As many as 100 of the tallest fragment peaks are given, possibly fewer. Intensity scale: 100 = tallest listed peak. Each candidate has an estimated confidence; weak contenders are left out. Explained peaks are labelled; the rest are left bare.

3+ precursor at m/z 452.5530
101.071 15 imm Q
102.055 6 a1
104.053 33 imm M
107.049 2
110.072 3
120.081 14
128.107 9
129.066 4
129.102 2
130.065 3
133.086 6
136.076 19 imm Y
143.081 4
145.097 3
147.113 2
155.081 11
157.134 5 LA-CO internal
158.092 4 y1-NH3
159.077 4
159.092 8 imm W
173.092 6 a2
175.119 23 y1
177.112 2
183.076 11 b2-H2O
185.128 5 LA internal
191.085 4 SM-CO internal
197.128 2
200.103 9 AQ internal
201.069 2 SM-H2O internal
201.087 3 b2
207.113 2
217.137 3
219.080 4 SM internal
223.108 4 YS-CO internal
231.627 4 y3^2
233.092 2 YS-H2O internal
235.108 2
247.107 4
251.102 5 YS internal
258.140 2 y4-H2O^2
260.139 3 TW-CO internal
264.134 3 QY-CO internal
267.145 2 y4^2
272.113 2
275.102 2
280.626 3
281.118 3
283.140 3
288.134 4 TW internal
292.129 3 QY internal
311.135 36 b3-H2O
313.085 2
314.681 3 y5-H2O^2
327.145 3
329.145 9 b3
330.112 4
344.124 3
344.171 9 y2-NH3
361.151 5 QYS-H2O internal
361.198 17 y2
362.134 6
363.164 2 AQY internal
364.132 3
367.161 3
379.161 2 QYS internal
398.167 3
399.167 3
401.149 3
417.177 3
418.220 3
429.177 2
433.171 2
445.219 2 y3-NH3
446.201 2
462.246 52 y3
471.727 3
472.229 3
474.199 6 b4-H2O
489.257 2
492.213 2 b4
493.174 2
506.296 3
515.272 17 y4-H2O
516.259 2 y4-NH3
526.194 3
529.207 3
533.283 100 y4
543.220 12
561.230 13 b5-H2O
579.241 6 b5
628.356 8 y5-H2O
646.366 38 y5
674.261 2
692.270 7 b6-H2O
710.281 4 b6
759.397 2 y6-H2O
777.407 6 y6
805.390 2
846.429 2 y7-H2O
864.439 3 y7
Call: EAQYSMLATWR - almost certain
Modified residues: none; Elemental formula: C60H90N16O18S; Monoisotopic mass: 1354.6340 Da; Precursor mass error: +2.4 ppm; Bonds covered: 9 of 10; Source protein: Tumor necrosis factor receptor superfamily member 1A (TNFRSF1A, P19438); Protein positions: 398-408

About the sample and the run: Material from Homo sapiens was analysed. Sample conditions: strain: A549; material: cells; treatment: TNF-alpha; extract: FLAG-TNF receptor complex pull-down, in-gel digestion; method: SILAC labelling; fraction: 6. Protein cleavage by trypsin. These are HCD spectra.